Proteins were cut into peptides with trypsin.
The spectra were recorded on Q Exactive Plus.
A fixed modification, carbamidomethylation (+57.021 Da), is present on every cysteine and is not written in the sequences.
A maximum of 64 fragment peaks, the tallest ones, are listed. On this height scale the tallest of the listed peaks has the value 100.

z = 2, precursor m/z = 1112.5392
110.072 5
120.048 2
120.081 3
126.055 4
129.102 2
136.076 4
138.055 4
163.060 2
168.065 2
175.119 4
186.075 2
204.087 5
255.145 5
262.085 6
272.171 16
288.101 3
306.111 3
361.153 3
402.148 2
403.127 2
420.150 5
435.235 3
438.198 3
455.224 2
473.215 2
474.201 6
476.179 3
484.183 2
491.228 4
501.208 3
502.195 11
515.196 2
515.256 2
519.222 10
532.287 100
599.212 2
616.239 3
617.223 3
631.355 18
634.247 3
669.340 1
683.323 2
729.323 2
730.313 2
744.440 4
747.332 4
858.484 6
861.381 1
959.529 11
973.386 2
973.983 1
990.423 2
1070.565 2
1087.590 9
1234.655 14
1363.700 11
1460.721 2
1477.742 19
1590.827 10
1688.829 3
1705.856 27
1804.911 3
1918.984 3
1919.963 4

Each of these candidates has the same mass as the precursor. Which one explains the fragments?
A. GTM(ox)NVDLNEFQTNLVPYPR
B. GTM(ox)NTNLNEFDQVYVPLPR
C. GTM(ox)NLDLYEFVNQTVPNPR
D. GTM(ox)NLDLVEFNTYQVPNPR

GTM(ox)NVDLNEFQTNLVPYPR (A). b and y ions matched to peaks: 22 for A, 7 for B, 6 for C and 6 for D.

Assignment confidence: secure
Explained peaks:
120.08: imm(F)
136.08: imm(Y)
175.12: y_1
255.15: y_2-NH3
262.09: internal M(ox)N
272.17: y_2
288.10: b_3-H2O
306.11: b_3
361.15: internal M(ox)NV
402.15: b_4-H2O
403.13: b_4-NH3
420.15: b_4
435.24: y_3
455.22: b_5-CH4SO
476.18: internal M(ox)NVD
491.23: a_5
501.21: b_5-H2O
502.20: b_5-NH3
515.26: y_4-NH3
519.22: b_5
532.29: y_4
616.24: b_6-H2O
617.22: b_6-NH3
631.36: y_5
634.25: b_6
729.32: b_7-H2O
730.31: b_7-NH3
744.44: y_6
747.33: b_7
858.48: y_7
861.38: b_8
959.53: y_8
973.39: b_9-NH3
990.42: b_9
1070.57: y_9-NH3
1087.59: y_9
1234.66: y_10
1363.70: y_11
1460.72: y_12-NH3
1477.74: y_12
1590.83: y_13
1688.83: y_14-NH3
1705.86: y_14
1804.91: y_15